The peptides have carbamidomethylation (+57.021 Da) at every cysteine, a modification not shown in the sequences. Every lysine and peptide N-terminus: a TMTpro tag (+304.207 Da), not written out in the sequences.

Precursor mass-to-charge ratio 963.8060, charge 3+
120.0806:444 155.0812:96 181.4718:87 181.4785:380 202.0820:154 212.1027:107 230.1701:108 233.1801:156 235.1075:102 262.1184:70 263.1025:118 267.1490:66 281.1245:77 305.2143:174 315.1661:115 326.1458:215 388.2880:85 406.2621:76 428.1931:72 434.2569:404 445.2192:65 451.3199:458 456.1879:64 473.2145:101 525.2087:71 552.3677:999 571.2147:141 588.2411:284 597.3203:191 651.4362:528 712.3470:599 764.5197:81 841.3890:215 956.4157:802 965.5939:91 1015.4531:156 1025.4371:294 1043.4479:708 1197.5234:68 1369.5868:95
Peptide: EYDEDSPGGNFDFFSNLVTK
ID confidence: 99%
Elemental formula: C118[13C]14H191N25[15N]4O43
Theoretical neutral mass: 2888.4002 Da
Precursor error: -1.4 ppm
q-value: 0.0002
Taxon: Mus musculus
Precursor neutral mass: 2888.396 Da
Order not fixed by the main ion series: P7-G8, G9-F14, S15-N16
Peak labels:
- y2, 552.3677
- b5, 956.4157
- b6, 1043.4479
- b3, 712.3470
- y3, 651.4362
- y1, 451.3199
- immonium F, 120.0806
- b1, 434.2569
- b6-H2O, 1025.4371
- int PGGNFD, 588.2411
- int PGGN, 326.1458
- b4, 841.3890
- b2, 597.3203
- tag ion, 305.2143
- a6, 1015.4531
- int SN, 202.0820
- int FD, 263.1025
- int SNL, 315.1661
- int PGG, 212.1027
- int FS, 235.1075
- int PGGNF, 473.2145
- int PG, 155.0812
- y6, 965.5939
- y4, 764.5197
- a1, 406.2621
- int NF, 262.1184
- b8, 1197.5234

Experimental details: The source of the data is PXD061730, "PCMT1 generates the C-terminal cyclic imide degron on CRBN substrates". The study covers Homo sapiens and Mus musculus. Sample details: run type: fraction series; material: hippocampus; tmt channels: wild type and Crbn knockout mice (4 each); fraction: 10. Digestion protease: trypsin. MS/MS on Orbitrap Eclipse, fragmentation by HCD.